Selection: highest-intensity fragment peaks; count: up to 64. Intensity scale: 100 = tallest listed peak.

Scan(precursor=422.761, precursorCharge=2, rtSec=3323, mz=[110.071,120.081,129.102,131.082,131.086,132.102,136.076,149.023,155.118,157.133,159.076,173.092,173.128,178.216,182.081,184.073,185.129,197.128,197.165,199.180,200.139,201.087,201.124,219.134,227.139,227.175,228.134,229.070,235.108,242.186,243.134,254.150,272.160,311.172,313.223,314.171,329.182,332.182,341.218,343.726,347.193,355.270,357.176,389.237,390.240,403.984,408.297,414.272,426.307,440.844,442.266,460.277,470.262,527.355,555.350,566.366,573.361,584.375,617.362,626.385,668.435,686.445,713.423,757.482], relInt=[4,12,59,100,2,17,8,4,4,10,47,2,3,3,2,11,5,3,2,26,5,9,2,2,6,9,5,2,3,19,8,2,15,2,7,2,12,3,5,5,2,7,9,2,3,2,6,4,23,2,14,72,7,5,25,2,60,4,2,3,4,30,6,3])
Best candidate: SALIKAEL (prob. 0.99)
Calculated mass: 843.5066 Da; Bonds covered: 7 of 7; Observed mass: 843.507 Da
Matched peaks:
- y1, 132.102
- y3, 332.182
- y4, 460.277
- y5, 573.361
- y6, 686.445
- y6++, 343.726
- y7, 757.482
- b2, 159.076
- b3, 272.160
- b6, 584.375
- b7, 713.423
- y2-H2O, 243.134
- y3-H2O, 314.171
- y4-H2O, 442.266
- y5-H2O, 555.350
- y6-H2O, 668.435
- b3-H2O, 254.150
- b6-H2O, 566.366
- a2, 131.082
- AL-CO internal, 157.133
- AE-CO internal, 173.092
- AL internal, 185.129
- LI-CO internal, 199.180
- KA internal, 200.139
- AE internal, 201.087
- LI internal, 227.175
- IK internal, 242.186
- KAE-H2O internal, 311.172
- IKA internal, 313.223
- KAE internal, 329.182
- LIK internal, 355.270
- ALIK internal, 426.307

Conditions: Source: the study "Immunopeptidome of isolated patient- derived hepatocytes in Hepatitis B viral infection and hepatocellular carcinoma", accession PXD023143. Source species: Homo sapiens. Was there a digestion step? No, the peptides were measured without protease treatment. Spectra were recorded on Orbitrap Fusion Lumos using HCD fragmentation.